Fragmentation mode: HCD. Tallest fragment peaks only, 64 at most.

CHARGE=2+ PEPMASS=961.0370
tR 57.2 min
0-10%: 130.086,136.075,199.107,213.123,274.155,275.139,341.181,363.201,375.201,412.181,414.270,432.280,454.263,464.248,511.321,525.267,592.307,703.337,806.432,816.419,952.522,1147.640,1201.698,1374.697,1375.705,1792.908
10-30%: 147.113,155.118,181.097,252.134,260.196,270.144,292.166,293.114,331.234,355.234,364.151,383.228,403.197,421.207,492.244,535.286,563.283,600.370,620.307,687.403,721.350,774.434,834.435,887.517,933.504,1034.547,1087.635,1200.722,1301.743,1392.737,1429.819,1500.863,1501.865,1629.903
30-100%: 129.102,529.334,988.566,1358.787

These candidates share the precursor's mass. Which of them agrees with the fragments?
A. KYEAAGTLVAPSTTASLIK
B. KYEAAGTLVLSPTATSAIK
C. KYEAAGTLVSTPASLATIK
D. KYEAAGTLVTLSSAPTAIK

Best fit: D
The b and y ions that match come to 18 for A, 19 for B, 19 for C and 27 for D.

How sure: high
Assigned peaks:
ion	m/z
y1-H2O	129.102
y1-NH3	130.086
imm(Y)	136.075
y1	147.113
internal PT-H2O	181.097
internal PT	199.107
internal APT-H2O	252.134
y2	260.196
internal APT	270.144
b2-H2O	274.155
b2-NH3	275.139
b2	292.166
internal YE	293.114
y3	331.234
internal APTA	341.181
internal YEA	364.151
internal PTAI	383.228
b3-H2O	403.197
y4-H2O	414.270
b3	421.207
y4	432.280
a4	464.248
b4	492.244
y5-H2O	511.321
y5	529.334
a5	535.286
b5	563.283
a6	592.307
y6	600.370
b6	620.307
y7	687.403
b7-H2O	703.337
b7	721.350
y8	774.434
b8-H2O	816.419
b8	834.435
y9	887.517
b9	933.504
parent-NH3++	952.522
y10	988.566
b10	1034.547
y11	1087.635
b11	1147.640
y12	1200.722
y14	1358.787
b14-NH3	1375.705
b14	1392.737
y15	1429.819
y16	1500.863
y16 isotope	1501.865
y17	1629.903